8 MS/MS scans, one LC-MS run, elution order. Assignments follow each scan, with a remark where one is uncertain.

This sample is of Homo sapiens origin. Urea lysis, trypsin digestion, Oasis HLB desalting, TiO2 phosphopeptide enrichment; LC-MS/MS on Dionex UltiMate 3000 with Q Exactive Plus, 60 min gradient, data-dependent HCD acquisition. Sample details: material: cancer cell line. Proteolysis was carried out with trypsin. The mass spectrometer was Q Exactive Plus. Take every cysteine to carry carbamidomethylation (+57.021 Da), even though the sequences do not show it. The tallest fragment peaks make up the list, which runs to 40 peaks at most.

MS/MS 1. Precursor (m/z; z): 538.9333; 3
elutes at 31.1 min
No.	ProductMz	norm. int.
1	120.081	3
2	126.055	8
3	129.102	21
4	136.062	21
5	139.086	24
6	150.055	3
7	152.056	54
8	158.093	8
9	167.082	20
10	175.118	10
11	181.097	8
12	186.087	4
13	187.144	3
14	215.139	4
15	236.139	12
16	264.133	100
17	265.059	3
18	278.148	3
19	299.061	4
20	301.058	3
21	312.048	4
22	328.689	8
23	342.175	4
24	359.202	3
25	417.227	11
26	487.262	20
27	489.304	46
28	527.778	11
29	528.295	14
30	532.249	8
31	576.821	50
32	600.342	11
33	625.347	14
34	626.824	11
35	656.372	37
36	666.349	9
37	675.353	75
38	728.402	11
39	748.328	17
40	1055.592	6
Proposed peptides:
1. S[Phospho]PTPPPSSKPSSIPR	85%
Bonds covered: 6 of 14
From protein: Transcription factor SPT20 homolog (SUPT20H, Q8NEM7)
Annotated peaks: y1-17 = 158.093, b2-98 = 167.082, y1 = 175.118, b2 = 265.059, y6^2 = 328.689, y10^2 = 528.295, y11^2 = 576.821, y12^2 = 625.347, y6 = 656.372, y10 = 1055.592

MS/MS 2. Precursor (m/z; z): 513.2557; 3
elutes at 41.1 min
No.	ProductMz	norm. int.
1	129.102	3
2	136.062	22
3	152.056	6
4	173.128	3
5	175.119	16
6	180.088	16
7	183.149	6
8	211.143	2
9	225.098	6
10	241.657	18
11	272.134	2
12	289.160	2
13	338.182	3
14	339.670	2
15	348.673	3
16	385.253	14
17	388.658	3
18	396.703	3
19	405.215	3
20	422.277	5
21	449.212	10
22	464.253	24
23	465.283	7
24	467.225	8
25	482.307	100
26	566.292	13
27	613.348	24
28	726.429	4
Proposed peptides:
1. RKSDASS[Phospho]LMPPLR	30%
2. RKSDAS[Phospho]SLMPPLR	30%
3. RKS[Phospho]DASSLMPPLR	25%
Too few site-determining ions to place the modification firmly.
From protein: DENN domain-containing protein 5A (DENND5A, Q6IQ26)
Annotated peaks (top candidate): y1 = 175.119, internal-PL-28 = 183.149, internal-PL = 211.143, y4^2 = 241.657, y3 = 385.253, y4-17 = 465.283, y4 = 482.307, y5 = 613.348, y6 = 726.429

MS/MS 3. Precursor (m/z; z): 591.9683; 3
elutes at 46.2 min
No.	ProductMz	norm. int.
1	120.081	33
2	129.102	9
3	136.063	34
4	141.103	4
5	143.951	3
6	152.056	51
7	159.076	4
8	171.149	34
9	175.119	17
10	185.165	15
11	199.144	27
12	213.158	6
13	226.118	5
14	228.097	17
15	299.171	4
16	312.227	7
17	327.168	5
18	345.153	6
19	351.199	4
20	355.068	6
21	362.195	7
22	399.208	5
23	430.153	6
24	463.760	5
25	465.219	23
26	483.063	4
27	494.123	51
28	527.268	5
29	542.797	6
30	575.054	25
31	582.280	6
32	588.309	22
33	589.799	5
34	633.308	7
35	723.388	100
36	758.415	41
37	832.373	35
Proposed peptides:
1. VVLVSS[Phospho]ASDIPVQSHR	50%
2. VVLVSSAS[Phospho]DIPVQSHR	45%
3. VVLVS[Phospho]SASDIPVQSHR	5%
Too few site-determining ions to place the modification firmly.
From protein: Utrophin (UTRN, P46939)
Annotated peaks (top candidate): a2 = 171.149, y1 = 175.119, b2 = 199.144, b3 = 312.227, y6^2 = 362.195, y3 = 399.208, y4 = 527.268, y11-98^2 = 589.799, y12-98^2 = 633.308, y6 = 723.388

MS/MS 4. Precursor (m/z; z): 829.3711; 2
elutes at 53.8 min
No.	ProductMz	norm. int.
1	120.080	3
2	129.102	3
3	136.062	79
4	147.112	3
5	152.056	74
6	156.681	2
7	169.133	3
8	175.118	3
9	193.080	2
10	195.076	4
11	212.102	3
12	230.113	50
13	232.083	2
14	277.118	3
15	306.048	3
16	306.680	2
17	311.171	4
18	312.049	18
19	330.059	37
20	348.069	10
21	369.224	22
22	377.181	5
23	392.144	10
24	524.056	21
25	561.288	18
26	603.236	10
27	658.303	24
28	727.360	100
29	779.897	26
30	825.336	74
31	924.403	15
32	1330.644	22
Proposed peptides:
1. TQFEDLVPS[Phospho]PTSEK	90%
Bonds covered: 6 of 13
From protein: Dystrobrevin alpha (DTNA, Q9Y4J8)
Annotated peaks: imm F = 120.080, y1-18 = 129.102, y1 = 147.112, b2-18 = 212.102, b2 = 230.113, internal-FE = 277.118, b3 = 377.181, internal-FED = 392.144, y5 = 561.288, b5-18 = 603.236, y7-98 = 727.360, y7 = 825.336, y8 = 924.403, y12-98 = 1330.644

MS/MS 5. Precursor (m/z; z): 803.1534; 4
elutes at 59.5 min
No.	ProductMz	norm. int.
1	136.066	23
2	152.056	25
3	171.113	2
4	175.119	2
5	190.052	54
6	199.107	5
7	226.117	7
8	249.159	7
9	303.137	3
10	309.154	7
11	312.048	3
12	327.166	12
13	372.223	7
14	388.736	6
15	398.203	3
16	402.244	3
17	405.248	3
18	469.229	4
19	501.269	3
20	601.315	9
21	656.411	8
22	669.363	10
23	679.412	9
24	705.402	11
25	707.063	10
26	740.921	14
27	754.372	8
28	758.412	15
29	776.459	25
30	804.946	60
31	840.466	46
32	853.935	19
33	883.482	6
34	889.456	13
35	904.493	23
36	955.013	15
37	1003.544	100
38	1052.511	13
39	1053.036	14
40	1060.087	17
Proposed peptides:
1. KLFAPVPFPSGSTEDVS[Phospho]PSGPQQPPPLPQK	35%
2. KLFAPVPFPSGSTEDVSPS[Phospho]GPQQPPPLPQK	10%
3. KLFAPVPFPS[Phospho]GSTEDVSPSGPQQPPPLPQK	5%
4. KLFAPVPFPSGS[Phospho]TEDVSPSGPQQPPPLPQK	5%
Too few site-determining ions to place the modification firmly.
Annotated peaks (top candidate): y3 = 372.223, y7^2 = 388.736, b6 = 656.411, y6 = 679.412, y7 = 776.459

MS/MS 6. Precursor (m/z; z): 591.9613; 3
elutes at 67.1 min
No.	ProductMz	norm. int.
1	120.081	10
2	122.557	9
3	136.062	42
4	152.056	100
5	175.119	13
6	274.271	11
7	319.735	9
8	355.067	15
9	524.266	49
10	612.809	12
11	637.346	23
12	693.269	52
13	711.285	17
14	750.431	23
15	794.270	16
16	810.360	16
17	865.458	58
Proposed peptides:
1. RGSS[Phospho]GSVVVDLLYWR	40%
2. RGS[Phospho]SGSVVVDLLYWR	40%
3. RGSSGS[Phospho]VVVDLLYWR	20%
Too few site-determining ions to place the modification firmly.
From protein: Isoform B of Reticulon-4 (RTN4, Q9NQC3-2)
Annotated peaks (top candidate): y1 = 175.119, y3 = 524.266, y4 = 637.346, b7-18 = 693.269, b7 = 711.285, y5 = 750.431, b8 = 810.360, y6 = 865.458

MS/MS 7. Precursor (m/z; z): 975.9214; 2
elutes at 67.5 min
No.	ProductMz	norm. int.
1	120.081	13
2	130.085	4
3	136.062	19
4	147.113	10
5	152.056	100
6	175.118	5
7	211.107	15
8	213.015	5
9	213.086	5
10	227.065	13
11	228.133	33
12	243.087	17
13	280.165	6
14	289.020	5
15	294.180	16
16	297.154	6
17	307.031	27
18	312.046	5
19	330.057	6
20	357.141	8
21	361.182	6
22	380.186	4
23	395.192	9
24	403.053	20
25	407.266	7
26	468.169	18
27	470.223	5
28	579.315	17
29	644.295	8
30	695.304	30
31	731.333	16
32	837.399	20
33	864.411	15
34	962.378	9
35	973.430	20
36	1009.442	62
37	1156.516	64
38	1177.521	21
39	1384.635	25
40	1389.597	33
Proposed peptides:
1. VQS[Phospho]TADIFGDEEGDLFK	85%
2. VQST[Phospho]ADIFGDEEGDLFK	10%
Too few site-determining ions to place the modification firmly.
Bonds covered: 9 of 16
Annotated peaks (top candidate): imm F = 120.081, y1-17 = 130.085, y1 = 147.113, b2-17 = 211.107, b2 = 228.133, y2 = 294.180, b3-98 = 297.154, y3 = 407.266, y5 = 579.315, y7 = 837.399, y9 = 1009.442, y10 = 1156.516, y12 = 1384.635

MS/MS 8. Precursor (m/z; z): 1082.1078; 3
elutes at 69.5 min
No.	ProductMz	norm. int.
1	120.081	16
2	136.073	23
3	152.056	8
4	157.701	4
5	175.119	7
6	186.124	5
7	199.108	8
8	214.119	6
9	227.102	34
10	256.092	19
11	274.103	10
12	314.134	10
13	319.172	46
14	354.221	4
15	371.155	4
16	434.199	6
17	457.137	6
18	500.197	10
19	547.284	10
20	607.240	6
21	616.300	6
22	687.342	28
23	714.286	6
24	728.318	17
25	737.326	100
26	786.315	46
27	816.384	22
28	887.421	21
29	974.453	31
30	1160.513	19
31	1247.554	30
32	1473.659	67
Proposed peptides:
1. DSAFSMESIDDYVNVPESGESAEAS[Phospho]LDGSR	90%
Bonds covered: 7 of 29
From protein: Linker for activation of T-cells family member 1 (LAT, O43561)
Annotated peaks: imm F = 120.081, y1 = 175.119, internal-VN-28 = 186.124, internal-PE-28 = 199.108, internal-VN = 214.119, internal-PE = 227.102, b3-18 = 256.092, b3 = 274.103, internal-PES = 314.134, y3 = 319.172, internal-PESG = 371.155, y4 = 434.199, internal-PESGE = 500.197, y5 = 547.284, y6-98 = 616.300, y7-98 = 687.342, y6 = 714.286, y15-98^2 = 737.326, y15^2 = 786.315, y8-98 = 816.384, y9-98 = 887.421, y10-98 = 974.453, y12-98 = 1160.513, y13-98 = 1247.554, y15-98 = 1473.659